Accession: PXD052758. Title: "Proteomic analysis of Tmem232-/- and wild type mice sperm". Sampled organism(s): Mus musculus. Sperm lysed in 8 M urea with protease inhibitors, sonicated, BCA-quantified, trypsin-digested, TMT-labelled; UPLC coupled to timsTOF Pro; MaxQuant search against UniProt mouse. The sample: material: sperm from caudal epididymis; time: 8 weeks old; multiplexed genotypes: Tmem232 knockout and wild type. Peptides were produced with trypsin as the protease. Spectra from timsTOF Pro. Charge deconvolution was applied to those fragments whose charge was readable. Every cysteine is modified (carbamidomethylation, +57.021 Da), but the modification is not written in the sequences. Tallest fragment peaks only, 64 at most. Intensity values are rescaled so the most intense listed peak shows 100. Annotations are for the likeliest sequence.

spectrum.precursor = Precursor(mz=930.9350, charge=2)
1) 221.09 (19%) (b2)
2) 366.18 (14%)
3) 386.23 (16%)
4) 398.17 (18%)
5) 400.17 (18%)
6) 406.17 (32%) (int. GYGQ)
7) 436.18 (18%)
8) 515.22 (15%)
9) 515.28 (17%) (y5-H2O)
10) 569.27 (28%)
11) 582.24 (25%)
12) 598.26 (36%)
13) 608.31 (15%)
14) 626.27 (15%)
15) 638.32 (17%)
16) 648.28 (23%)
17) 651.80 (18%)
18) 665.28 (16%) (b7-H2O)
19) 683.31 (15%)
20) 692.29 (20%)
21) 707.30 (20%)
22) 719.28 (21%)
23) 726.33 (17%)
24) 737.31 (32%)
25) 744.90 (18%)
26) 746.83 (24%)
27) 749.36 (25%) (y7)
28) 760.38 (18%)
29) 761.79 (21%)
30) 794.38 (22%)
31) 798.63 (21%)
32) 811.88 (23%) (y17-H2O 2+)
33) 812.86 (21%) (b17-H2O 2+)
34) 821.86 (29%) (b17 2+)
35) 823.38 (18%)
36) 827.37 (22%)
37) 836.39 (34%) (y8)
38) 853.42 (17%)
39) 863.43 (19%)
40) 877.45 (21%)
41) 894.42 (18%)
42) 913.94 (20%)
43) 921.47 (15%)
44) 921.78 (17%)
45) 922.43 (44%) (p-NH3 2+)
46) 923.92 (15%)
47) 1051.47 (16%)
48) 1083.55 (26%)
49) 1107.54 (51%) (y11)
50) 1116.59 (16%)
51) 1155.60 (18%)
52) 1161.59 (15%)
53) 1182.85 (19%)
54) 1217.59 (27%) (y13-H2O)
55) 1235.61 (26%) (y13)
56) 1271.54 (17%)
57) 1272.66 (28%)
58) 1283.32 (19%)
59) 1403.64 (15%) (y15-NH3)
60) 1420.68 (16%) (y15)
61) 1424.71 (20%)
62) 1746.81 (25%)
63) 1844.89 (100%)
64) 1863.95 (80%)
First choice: GYGYGQGAGTLSTDKGESL - fairly high, 90%
Formula: C79H121N21O31
Matched intensity: 26%
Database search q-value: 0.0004
Observed mass: 1859.855 Da
Stretches of unproven order: G1-Y2, G3-Y4, G5-Q6, G7-A8, G9-L11, T13-E17, S18-L19